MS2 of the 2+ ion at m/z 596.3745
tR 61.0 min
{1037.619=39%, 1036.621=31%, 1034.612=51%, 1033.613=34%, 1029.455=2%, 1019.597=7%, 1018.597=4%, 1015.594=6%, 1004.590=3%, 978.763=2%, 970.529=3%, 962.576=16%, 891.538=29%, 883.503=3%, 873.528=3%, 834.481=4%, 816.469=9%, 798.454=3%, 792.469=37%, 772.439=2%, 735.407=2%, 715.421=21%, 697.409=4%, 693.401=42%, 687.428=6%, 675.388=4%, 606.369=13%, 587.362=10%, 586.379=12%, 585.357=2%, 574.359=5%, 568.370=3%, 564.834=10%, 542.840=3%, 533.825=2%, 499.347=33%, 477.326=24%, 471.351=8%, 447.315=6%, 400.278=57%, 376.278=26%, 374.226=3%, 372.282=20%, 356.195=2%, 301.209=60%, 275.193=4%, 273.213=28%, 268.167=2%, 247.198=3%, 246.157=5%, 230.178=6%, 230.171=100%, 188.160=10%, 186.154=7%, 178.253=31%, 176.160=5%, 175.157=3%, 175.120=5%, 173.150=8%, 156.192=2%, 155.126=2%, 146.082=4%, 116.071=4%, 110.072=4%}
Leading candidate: (tmt)-AVVSETK(tmt) 0.99
PTMs: a TMT 6/10/11-plex tag on the N-terminus and a TMT 6/10/11-plex tag on K7
Chemical formula: C47[13C]8H96N10[15N]2O16
Monoisotopic mass: 1190.7276 Da
Matched intensity: 60%
Cleavages seen: 6 of 6
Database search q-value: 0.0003
Protein match: ABC transporter substrate-binding protein (Dhaf_4553, B8FWQ6)
Protein positions: 108-114
Protein's organism: Desulfitobacterium hafniense
Observed mass: 1190.734 Da
Cleavage: one end was not made by the enzyme
Stretches of unproven order: none
Peak labels:
230.171  tag ion
273.213  a1
301.209  b1
372.282  a2
376.278  y1
400.278  b2
471.351  a3
477.326  y2
499.347  b3
568.370  b4-H2O
586.379  b4
606.369  y3
675.388  y4-H2O
687.428  a5
693.401  y4
697.409  b5-H2O
715.421  b5
792.469  y5
798.454  b6-H2O
816.469  b6
873.528  y6-H2O
891.538  y6

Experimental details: Origin (species): Desulfitobacterium hafniense DCB-2. The sample: strain: DCB-2; material: cells; extract: OFF-Gel peptide fraction; fraction: 06. Digestion was done with trypsin. Fragmentation: HCD; instrument: Orbitrap Fusion Lumos.